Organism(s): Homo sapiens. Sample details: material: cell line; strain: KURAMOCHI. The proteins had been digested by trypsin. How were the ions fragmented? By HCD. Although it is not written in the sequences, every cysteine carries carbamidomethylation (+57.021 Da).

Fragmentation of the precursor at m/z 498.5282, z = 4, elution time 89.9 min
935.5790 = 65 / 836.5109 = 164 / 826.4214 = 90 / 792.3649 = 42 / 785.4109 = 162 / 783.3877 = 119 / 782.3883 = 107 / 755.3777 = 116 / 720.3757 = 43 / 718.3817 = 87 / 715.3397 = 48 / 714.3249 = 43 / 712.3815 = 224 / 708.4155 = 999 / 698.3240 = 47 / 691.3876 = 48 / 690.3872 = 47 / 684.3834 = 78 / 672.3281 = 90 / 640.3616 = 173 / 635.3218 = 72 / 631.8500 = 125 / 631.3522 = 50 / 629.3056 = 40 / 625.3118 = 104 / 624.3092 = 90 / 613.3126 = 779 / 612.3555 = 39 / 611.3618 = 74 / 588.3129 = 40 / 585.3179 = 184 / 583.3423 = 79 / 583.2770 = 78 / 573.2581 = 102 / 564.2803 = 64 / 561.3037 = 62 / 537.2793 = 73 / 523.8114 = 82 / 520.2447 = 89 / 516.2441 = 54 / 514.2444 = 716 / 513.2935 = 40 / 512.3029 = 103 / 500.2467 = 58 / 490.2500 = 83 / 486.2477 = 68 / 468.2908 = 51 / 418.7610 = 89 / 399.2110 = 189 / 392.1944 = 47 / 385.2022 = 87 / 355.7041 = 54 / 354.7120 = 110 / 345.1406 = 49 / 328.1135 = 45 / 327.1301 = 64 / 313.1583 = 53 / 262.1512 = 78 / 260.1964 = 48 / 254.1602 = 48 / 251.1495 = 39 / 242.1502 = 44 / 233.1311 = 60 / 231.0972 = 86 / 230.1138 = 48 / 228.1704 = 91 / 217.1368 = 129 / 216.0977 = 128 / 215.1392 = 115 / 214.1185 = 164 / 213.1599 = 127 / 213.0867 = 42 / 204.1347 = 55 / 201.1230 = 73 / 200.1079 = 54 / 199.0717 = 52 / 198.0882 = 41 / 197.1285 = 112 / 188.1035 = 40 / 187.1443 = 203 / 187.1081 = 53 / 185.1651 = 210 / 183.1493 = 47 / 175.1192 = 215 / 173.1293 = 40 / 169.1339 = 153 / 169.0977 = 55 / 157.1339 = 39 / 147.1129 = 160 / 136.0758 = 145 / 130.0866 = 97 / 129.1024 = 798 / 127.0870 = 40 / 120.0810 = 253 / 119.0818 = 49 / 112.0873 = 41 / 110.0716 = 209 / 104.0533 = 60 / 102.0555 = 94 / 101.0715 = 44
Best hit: RPMEVVNTEVKPVIHSR
Reliability: 0.99
Alternatives: none
Mods: none
Formula: C86H147N27O25S
Calculated mass: 1990.0782 Da
Precursor mass error: +2.7 ppm
Share of listed intensity explained: 58%
Source protein: Doublecortin domain-containing protein 2 (DCDC2, Q9UHG0)
Location: 108-124
Organism: Homo sapiens
Stretches of unproven order: R1-P2, T8-E9, V13-I14
Identified fragments: 102.0555 [immonium E]; 104.0533 [immonium M]; 110.0716 [immonium H]; 112.0873 [immonium R-NH3]; 169.1339 [int PV-CO]; 175.1192 [y_1]; 185.1651 [int VI-CO]; 188.1035 [int NT-CO]; 197.1285 [int PV]; 198.0882 [int NT-H2O]; 200.1079 [y_3^2]; 213.0867 [int TE-H2O]; 213.1599 [int VI]; 214.1185 [int VN]; 216.0977 [int NT]; 228.1704 [int VK]; 231.0972 [int TE]; 251.1495 [int IH]; 254.1602 [b_2]; 262.1512 [y_2]; 327.1301 [int NTE-H2O]; 345.1406 [int NTE]; 354.7120 [y_6^2]; 385.2022 [b_3]; 399.2110 [y_3]; 418.7610 [y_7^2]; 468.2908 [y_8^2]; 486.2477 [a_4]; 514.2444 [b_4]; 520.2447 [b_9-NH3^2]; 523.8114 [y_9-H2O^2]; 583.3423 [y_10^2]; 585.3179 [a_5]; 611.3618 [y_5]; 613.3126 [b_5]; 631.3522 [y_11-H2O^2]; 631.8500 [y_11-NH3^2]; 640.3616 [y_11^2]; 684.3834 [a_6]; 691.3876 [y_6-NH3]; 708.4155 [y_6]; 712.3815 [b_6]; 826.4214 [b_7]; 836.5109 [y_7]; 935.5790 [y_8]